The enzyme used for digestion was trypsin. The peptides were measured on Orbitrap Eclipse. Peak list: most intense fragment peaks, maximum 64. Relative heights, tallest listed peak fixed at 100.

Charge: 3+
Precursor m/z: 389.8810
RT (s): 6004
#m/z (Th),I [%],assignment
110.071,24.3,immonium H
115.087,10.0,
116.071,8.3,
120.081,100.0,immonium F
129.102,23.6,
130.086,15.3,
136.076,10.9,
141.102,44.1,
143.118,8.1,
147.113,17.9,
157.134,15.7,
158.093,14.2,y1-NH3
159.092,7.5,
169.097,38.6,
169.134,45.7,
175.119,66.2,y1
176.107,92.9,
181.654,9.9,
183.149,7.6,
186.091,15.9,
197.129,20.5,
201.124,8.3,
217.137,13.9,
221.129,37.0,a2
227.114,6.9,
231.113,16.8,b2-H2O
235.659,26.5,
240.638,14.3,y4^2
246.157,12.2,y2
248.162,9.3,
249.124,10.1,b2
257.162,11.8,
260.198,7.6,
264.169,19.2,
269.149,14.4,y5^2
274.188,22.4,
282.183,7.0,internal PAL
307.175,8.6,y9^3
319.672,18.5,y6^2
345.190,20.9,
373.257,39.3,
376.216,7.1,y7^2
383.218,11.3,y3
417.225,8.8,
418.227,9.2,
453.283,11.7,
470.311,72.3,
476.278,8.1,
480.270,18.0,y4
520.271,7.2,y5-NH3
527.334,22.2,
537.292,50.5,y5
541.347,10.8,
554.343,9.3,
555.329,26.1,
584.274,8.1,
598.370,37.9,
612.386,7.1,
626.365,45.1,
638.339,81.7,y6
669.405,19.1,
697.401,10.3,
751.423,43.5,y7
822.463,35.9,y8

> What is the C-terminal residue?
R, that is, arginine.

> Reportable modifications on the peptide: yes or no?
Nope.

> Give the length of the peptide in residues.
Its length is 11 residues.

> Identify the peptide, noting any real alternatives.
1. FTPALTGPHAR	firm
Probably co-isolated: TSRPLAAPVVR, charge 3, m/z 389.57; its peaks: y2 274.188, b3 345.190, y3 373.257, y4 470.311, y5 541.347, b5 555.329, y6 612.386, b6 626.365, b7 697.401